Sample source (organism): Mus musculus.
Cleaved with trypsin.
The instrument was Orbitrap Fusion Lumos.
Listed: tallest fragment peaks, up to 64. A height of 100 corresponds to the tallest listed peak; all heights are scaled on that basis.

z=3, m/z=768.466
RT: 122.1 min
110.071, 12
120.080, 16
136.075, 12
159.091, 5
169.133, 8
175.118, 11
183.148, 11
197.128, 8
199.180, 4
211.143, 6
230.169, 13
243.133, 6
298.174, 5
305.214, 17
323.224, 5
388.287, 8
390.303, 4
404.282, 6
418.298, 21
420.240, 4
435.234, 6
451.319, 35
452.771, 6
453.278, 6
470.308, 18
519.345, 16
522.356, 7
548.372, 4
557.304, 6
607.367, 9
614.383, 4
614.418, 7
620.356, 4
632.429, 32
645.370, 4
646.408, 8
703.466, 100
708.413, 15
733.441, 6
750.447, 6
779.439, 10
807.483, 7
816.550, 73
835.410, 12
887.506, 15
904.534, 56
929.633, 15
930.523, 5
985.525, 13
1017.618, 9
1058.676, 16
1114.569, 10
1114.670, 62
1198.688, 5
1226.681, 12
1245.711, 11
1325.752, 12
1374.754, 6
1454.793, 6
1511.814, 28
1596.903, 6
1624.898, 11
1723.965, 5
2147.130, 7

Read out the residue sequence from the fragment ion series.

The precursor, m/z 768.466 with charge state 3+, has neutral mass 2302.376 Da.

y ladder, read from the C-terminal end, beginning with water plus a proton (19.018):
y1 175.118: +156.100 = R
y ion 470.308: +295.190 = a gap, not read here
y ion 607.367: +137.059 = H
y ion 708.413: +101.046 = T
y ion 807.483: +99.070 = V
y ion 904.534: +97.051 = P
y ion 1017.618: +113.084 = L/I
y ion 1114.670: +97.052 = P
y ion 1245.711: +131.041 = M
y ion 1374.754: +129.043 = E
Between the last y ion and the whole peptide (MH+): 928.63 = a gap, not read here

b ladder (N-terminus first), start = proton (1.007):
b1 418.298: +417.291 = L/I with the terminal +304.21
b2 519.345: +101.047 = T
b3 632.429: +113.084 = L/I
b4 703.466: +71.037 = A
b5 816.550: +113.084 = L/I
b6 929.633: +113.083 = L/I
b7 1058.676: +129.043 = E

Putting the steps together: (+304.21)-LTLALLEMPLPVTH[295.190]R. This is not a full sequence. L = Leu or Ile.

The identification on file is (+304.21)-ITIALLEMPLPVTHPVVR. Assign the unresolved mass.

295.190 Da is PVV, whose residues add up to 295.190.
Calculated mass 2302.377 Da; observed 2302.376 Da.

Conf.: firm
Peaks accounted for:
175.118 → y1
470.308 → y4
607.367 → y5
708.413 → y6
807.483 → y7
904.534 → y8
452.771 → y8²⁺
1017.618 → y9
1114.670 → y10
1245.711 → y11
1374.754 → y12
418.298 → b1
519.345 → b2
632.429 → b3
703.466 → b4
816.550 → b5
929.633 → b6
1058.676 → b7
453.278 → y4-NH3
887.506 → y8-NH3
614.418 → b3-H2O
390.303 → a1
169.133 → internal-PV-CO
183.148 → internal-PL-CO
197.128 → internal-PV
211.143 → internal-PL
243.133 → internal-LE
298.174 → internal-PVT
435.234 → internal-PVTH
645.370 → internal-PLPVTH
110.071 → imm. H
305.214 → intact tag